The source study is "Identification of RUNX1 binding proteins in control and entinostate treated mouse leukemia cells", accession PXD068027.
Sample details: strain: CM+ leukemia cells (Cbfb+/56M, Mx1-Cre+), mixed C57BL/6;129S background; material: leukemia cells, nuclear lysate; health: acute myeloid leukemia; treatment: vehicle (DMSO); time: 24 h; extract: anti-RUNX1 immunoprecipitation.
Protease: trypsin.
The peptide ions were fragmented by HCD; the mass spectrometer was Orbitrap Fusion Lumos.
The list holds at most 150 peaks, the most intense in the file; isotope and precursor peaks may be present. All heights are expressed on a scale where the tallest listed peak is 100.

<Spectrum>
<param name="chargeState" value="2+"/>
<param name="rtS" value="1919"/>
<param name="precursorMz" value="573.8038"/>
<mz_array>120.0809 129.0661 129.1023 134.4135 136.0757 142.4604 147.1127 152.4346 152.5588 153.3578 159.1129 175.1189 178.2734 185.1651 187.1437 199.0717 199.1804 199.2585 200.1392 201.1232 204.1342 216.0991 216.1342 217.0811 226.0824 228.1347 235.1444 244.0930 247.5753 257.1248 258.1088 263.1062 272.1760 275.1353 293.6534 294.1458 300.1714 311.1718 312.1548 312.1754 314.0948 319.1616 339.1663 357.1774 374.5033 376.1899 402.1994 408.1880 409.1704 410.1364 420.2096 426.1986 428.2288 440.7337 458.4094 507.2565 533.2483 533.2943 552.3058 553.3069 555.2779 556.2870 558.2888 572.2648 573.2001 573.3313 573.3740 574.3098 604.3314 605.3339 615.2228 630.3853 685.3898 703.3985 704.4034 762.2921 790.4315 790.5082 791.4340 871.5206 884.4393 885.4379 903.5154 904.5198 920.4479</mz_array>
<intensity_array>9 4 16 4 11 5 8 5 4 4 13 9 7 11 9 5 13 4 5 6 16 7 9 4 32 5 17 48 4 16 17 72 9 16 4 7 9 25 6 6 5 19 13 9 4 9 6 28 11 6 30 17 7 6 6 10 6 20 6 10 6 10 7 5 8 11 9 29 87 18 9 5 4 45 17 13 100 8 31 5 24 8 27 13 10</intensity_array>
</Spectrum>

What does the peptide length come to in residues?
11 residues long.

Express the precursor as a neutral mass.
The calculation (m/z − 1.00728) × 2 returns 1145.593 Da.

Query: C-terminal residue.
Lysine, K.

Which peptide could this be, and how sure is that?
ENISVALTDGK
Posterior probability: 99%

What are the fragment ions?
129.1023 → y1-H2O
147.1127 → y1
199.0717 → int(TD-H2O)
200.1392 → int(NI-CO)
201.1232 → int(IS)
204.1342 → y2
216.0991 → a2
217.0811 → int(TD)
226.0824 → b2-H2O
228.1347 → int(NI)
244.0930 → b2
319.1616 → y3
339.1663 → b3-H2O
357.1774 → b3
402.1994 → y4-H2O
420.2096 → y4
426.1986 → b4-H2O
533.2943 → y5
604.3314 → y6
605.3339 → y6 M+1
685.3898 → y7-H2O
703.3985 → y7
704.4034 → y7 M+1
790.4315 → y8
791.4340 → y8 M+1
903.5154 → y9
904.5198 → y9 M+1

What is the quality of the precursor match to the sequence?
Error in ppm: +0.2 (calculated m/z 573.8037).

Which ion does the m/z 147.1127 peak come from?
Ion: y1. m/z: 147.1127. Corresponds to the last residue (K), charge 1+.

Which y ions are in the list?
y1, y2, y3, y4, y5, y6, y7, y8 and y9.

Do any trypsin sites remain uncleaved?
No missed cleavages.